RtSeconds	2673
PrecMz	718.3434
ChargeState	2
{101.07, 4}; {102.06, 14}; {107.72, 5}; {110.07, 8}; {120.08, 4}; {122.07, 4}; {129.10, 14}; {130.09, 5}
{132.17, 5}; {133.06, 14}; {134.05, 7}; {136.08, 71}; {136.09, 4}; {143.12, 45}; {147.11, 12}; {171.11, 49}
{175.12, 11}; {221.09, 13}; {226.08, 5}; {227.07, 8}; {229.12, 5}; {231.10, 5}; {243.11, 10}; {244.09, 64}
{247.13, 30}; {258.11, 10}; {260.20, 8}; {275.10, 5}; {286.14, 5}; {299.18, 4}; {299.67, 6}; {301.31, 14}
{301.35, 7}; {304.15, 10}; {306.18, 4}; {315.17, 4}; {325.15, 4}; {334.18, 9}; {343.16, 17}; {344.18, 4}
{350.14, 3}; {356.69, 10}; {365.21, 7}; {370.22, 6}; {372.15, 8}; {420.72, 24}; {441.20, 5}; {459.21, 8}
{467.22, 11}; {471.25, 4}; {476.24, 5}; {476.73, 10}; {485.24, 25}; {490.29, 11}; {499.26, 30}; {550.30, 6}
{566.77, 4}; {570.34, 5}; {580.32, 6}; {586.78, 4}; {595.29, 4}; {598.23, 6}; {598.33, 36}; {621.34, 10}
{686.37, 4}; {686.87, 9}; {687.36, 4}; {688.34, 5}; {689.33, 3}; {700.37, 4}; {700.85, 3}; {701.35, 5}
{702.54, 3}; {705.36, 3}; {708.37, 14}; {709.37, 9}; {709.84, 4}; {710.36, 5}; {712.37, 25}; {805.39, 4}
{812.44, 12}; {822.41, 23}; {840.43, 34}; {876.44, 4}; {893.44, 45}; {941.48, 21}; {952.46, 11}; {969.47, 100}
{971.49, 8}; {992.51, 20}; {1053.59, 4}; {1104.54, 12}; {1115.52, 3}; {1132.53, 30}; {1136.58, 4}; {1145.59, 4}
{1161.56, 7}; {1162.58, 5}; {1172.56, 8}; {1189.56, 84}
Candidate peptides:
  RAAAEVNQEYGLD (confident)
Molecular formula: C60H94N18O23
Mass error: -1.2 ppm
Protein match: Fumarate hydratase, mitochondrial (Fh, P97807)
Residues: 98-110
Order not shown by the fragments: R1-A3
Interpreted peaks:
y1: 134.05
y2: 247.13
y3: 304.15
y4: 467.22
b3: 299.18
b4: 370.22
b5: 499.26
b6: 598.33
b6 2+: 299.67
b7: 712.37
b7 2+: 356.69
b8: 840.43
b8 2+: 420.72
b9: 969.47
b9 2+: 485.24
b10: 1132.53
b10 2+: 566.77
b11: 1189.56
b11 2+: 595.29
y2-H2O: 229.12
y3-H2O: 286.14
b6-H2O: 580.32
b8-H2O: 822.41
b9-NH3: 952.46
b9-H2O 2+: 476.24
b9-NH3 2+: 476.73
b10-NH3: 1115.52
b11-NH3 2+: 586.78
a8: 812.44
a9: 941.48
a10: 1104.54
a11: 1161.56
prec-NH3 2+: 709.84
internal GL-CO: 143.12
internal GL: 171.11
internal YG: 221.09
internal NQ: 243.11
internal QE: 258.11
internal EVN-H2O: 325.15
internal YGL: 334.18
internal EVN: 343.16
internal EYG: 350.14
internal NQE: 372.15
imm. Q: 101.07
imm. E: 102.06
imm. Y: 136.08

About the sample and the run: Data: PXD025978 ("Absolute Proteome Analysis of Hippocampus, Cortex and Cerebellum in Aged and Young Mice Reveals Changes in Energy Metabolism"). Species sampled: Mus musculus. Conditions of this sample: strain: C57BL/10J; extract: SDS lysate, MED FASP LysC and trypsin digest. The peptides result from digestion with trypsin. The instrument was Q Exactive HF, and the fragmentation method was HCD.